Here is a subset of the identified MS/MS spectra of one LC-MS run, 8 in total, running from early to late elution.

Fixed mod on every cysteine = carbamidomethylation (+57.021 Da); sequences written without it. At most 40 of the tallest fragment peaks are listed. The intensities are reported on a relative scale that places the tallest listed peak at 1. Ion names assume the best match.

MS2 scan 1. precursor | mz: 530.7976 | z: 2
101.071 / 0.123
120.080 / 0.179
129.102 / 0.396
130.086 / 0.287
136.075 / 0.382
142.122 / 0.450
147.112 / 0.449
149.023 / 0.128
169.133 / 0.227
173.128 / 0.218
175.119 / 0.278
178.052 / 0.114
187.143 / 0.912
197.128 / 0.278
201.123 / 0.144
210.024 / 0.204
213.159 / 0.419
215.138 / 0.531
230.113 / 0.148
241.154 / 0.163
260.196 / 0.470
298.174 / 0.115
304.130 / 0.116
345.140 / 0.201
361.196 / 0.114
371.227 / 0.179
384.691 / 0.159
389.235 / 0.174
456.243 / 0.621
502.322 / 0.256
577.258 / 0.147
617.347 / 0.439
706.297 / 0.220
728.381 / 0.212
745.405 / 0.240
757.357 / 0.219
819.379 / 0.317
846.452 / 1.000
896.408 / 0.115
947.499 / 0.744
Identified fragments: 147.11: y1 +K | 260.20: y2 +L | 389.24: y3 +E | 502.32: y4 +I | 617.35: y5 +D | 745.41: y6 +Q | 846.45: y7 +T | 947.50: y8 +T | 215.14: b2 +IT | 129.10: y1-H2O | 130.09: y1-NH3 | 371.23: y3-H2O | 728.38: y6-NH3 | 197.13: b2-H2O | 298.17: b3-H2O | 187.14: a2 | 230.11: int. TQ | 345.14: int. TQD | 101.07: imm Q
Putative peptide: ITTQDIELK
Posterior probability: 99%
Not ruled out: none
Theoretical neutral mass: 1059.5812 Da
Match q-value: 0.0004
Source protein: Formin-A (forA, Q54WH2)
Location: 581-589
Precursor neutral mass: 1059.581 Da

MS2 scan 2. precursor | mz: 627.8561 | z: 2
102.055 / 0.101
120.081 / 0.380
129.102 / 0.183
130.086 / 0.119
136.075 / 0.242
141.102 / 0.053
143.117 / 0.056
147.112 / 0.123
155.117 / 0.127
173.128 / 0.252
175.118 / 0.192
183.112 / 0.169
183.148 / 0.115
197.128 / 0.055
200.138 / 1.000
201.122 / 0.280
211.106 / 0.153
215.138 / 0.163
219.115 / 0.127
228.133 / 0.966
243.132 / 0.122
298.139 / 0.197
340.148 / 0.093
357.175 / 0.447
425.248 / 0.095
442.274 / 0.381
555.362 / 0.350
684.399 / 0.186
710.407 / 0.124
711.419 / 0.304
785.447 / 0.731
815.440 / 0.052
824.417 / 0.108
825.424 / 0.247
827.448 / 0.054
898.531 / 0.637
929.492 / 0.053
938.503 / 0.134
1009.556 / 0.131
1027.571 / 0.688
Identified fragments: 175.12: y1 +R | 442.27: y4 +PIG | 555.36: y5 +L | 684.40: y6 +E | 785.45: y7 +T | 898.53: y8 +I | 1027.57: y9 +E | 228.13: b2 +NL | 357.18: b3 +E | 425.25: y4-NH3 | 1009.56: y9-H2O | 211.11: b2-NH3 | 340.15: b3-NH3 | 200.14: a2 | 197.13: int. IT-H2O | 215.14: int. IT | 243.13: int. LE | 102.06: imm E
Putative peptide: NLEITELPIGR
Posterior probability: 99%
Not ruled out: none
Theoretical neutral mass: 1253.6980 Da
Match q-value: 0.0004
Source protein: DNA topoisomerase 2, mitochondrial (top2mt, P90520)
Location: 1014-1024
Precursor neutral mass: 1253.698 Da

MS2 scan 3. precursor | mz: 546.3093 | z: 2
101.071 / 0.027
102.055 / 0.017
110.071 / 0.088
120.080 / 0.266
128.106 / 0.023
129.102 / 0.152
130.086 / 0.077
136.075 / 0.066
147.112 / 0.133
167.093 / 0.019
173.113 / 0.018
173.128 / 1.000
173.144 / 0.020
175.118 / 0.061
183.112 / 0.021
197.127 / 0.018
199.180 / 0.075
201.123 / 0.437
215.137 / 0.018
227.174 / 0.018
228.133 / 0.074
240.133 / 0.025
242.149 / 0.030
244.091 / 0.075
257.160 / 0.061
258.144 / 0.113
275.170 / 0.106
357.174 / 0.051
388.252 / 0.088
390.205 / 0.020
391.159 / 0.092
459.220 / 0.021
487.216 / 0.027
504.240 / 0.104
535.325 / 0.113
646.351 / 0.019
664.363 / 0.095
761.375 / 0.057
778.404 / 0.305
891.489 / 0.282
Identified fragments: 147.11: y1 +K | 275.17: y2 +Q | 388.25: y3 +L | 535.33: y4 +F | 664.36: y5 +E | 778.40: y6 +N | 891.49: y7 +L | 201.12: b2 +SL | 129.10: y1-H2O | 130.09: y1-NH3 | 257.16: y2-H2O | 258.14: y2-NH3 | 646.35: y5-H2O | 761.38: y6-NH3 | 183.11: b2-H2O | 173.13: a2 | 199.18: int. LL-CO | 227.17: int. LL | 228.13: int. LN | 242.15: int. LQ | 244.09: int. NE | 357.17: int. LNE | 391.16: int. NEF | 504.24: int. LNEF | 101.07: imm Q | 102.06: imm E | 120.08: imm F
Putative peptide: SLLNEFLQK
Posterior probability: 99%
Not ruled out: none
Theoretical neutral mass: 1090.6023 Da
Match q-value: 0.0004
Source protein: Putative RNaseIII (DrnA, Q95ZG5)
Location: 7-15
Precursor neutral mass: 1090.604 Da

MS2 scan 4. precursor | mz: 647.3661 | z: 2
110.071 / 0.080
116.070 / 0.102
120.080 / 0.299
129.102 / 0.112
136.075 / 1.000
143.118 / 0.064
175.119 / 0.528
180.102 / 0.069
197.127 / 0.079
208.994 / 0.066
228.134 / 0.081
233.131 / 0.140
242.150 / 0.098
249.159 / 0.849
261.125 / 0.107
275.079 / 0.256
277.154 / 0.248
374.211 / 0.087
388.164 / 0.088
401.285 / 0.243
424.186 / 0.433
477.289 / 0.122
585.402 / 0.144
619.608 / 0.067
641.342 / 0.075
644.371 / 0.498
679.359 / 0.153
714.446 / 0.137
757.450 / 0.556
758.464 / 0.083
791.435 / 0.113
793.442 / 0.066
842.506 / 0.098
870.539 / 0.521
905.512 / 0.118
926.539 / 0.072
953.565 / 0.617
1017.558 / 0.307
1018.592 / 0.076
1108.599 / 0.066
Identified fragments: 175.12: y1 +R | 401.29: y3 +LI | 644.37: y5 +QD | 757.45: y6 +I | 870.54: y7 +L | 277.15: b2 +YI | 424.19: b3 +M(ox) | 249.16: a2 | 233.13: int. IM(ox)-CO | 242.15: int. IQ | 261.13: int. IM(ox) | 374.21: int. IM(ox)L | 136.08: imm Y
Putative peptide: YIM(ox)LIQDLIR
Posterior probability: 99%
Not ruled out: none
Theoretical neutral mass: 1292.7162 Da
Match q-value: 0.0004
Precursor neutral mass: 1292.718 Da

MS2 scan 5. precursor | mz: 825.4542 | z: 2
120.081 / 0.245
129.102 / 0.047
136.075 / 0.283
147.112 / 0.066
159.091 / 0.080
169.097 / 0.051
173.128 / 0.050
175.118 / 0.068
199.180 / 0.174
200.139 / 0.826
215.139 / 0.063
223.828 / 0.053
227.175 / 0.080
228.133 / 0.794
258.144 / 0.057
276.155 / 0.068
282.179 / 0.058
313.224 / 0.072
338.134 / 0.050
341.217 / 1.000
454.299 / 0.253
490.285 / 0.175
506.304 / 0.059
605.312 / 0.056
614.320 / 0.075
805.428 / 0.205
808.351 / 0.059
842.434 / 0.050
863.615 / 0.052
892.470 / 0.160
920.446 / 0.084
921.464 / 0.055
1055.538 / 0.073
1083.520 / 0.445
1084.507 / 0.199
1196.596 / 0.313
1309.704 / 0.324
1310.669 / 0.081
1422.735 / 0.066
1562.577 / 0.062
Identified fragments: 147.11: y1 +K | 276.16: y2 +E | 490.29: y4 +TI | 605.31: y5 +D | 805.43: y7 +SI | 920.45: y8 +D | 1083.52: y9 +Y | 1196.60: y10 +I | 228.13: b2 +NL | 341.22: b3 +I | 454.30: b4 +I | 129.10: y1-H2O | 258.14: y2-H2O | 200.14: a2 | 313.22: a3 | 199.18: int. LI-CO | 215.14: int. TI | 227.18: int. LI | 136.08: imm Y
Putative peptide: NLIIIYDSIDTIEK
Posterior probability: 99%
Not ruled out: none
Theoretical neutral mass: 1648.8924 Da
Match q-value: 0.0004
Source protein: BRCT domain-containing protein (DDB_G0292714, Q54D26)
Location: 552-565
Precursor neutral mass: 1648.894 Da

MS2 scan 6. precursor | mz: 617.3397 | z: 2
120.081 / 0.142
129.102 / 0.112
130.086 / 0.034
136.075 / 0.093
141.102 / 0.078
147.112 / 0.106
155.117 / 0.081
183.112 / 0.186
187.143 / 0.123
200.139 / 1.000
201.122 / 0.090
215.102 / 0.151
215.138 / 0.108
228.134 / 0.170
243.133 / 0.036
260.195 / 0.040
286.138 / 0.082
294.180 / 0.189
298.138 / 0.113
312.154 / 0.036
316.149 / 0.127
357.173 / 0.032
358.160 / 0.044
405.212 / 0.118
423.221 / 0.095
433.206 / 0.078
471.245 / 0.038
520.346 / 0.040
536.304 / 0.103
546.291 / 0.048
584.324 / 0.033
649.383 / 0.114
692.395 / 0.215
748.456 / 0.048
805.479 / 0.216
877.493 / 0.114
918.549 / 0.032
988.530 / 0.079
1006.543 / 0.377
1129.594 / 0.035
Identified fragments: 147.11: y1 +K | 294.18: y2 +F | 423.22: y3 +E | 536.30: y4 +L | 649.38: y5 +L | 748.46: y6 +V | 877.49: y7 +E | 1006.54: y8 +E | 228.13: b2 +NI | 357.17: b3 +E | 129.10: y1-H2O | 130.09: y1-NH3 | 405.21: y3-H2O | 988.53: y8-H2O | 200.14: a2 | 215.14: int. IE-CO | 243.13: int. IE | 358.16: int. EEV | 471.25: int. IEEV | 120.08: imm F
Putative peptide: NIEEVLLEFK
Posterior probability: 99%
Not ruled out: none
Theoretical neutral mass: 1232.6653 Da
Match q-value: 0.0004
Source protein: AP-1 complex subunit beta (ap1b1, Q54X82)
Location: 348-357
Precursor neutral mass: 1232.665 Da

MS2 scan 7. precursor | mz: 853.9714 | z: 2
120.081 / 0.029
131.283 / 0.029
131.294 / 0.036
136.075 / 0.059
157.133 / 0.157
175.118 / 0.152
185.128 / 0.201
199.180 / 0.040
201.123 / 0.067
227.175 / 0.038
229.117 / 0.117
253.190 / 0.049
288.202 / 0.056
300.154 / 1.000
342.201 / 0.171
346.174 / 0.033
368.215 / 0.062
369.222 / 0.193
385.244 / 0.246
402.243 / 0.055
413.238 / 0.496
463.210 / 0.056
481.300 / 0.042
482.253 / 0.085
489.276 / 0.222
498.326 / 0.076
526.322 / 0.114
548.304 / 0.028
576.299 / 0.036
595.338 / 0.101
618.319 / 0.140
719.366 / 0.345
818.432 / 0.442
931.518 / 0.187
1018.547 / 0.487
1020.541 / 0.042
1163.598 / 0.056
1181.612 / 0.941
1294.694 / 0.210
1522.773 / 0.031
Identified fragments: 175.12: y1 +R | 288.20: y2 +I | 402.24: y3 +N | 489.28: y4 +S | 618.32: y5 +E | 719.37: y6 +T | 818.43: y7 +V | 931.52: y8 +L | 1018.55: y9 +S | 1181.61: y10 +Y | 1294.69: y11 +I | 185.13: b2 +AL | 300.15: b3 +D | 413.24: b4 +L | 526.32: b5 +I | 1163.60: y10-H2O | 157.13: a2 | 385.24: a4 | 498.33: a5 | 199.18: int. LI-CO | 201.12: int. SL | 227.18: int. LI | 229.12: int. LD | 342.20: int. LDL | 136.08: imm Y
Putative peptide: ALDLIYSLVTESNIR
Posterior probability: 99%
Not ruled out: none
Theoretical neutral mass: 1705.9251 Da
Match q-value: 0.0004
Source protein: AP-1 complex subunit gamma (ap1g1, Q8I8U2)
Location: 363-377
Precursor neutral mass: 1705.928 Da

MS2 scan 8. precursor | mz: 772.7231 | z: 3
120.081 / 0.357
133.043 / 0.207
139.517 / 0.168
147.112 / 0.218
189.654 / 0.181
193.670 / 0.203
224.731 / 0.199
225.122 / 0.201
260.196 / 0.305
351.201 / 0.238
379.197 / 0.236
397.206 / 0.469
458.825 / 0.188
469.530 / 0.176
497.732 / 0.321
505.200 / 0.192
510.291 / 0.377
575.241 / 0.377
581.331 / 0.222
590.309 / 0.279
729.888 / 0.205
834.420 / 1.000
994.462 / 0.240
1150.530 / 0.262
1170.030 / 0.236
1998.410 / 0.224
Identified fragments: 147.11: y1 +K | 260.20: y2 +L | 590.31: y5 +SQD | 834.42: y7 +PF | 994.46: y8 +C | 497.73: y8++ | 1150.53: y10 +GV | 397.21: b4 | 510.29: b5 +L | 581.33: b6 +A | 379.20: b4-H2O | 575.24: int. PFSQD | 120.08: imm F | 133.04: imm C(cam)
Putative peptide: (pyro)-QVSVLAATLANDGVCPFSQDLK
Posterior probability: 90%
Not ruled out: none
Theoretical neutral mass: 2315.1467 Da
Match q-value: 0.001
Precursor neutral mass: 2315.147 Da

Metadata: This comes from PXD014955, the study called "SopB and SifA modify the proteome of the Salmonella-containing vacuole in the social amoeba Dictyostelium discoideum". The study's record names Dictyostelium discoideum and Salmonella enterica subsp. enterica serovar Typhimurium str. 14028S. Vacuole-enriched fractions run on NuPAGE 4-12% gel, each lane cut into 10 slices, reduced, alkylated, in-gel trypsin digestion, C18 desalting; nano-LC (EASY-nLC 1000, 15 cm C18, 30 min gradient) on Q Exactive Plus, DDA top-10 HCD. The sample: fraction: gel slice 3. The protease used was trypsin. Fragment ions were generated by HCD.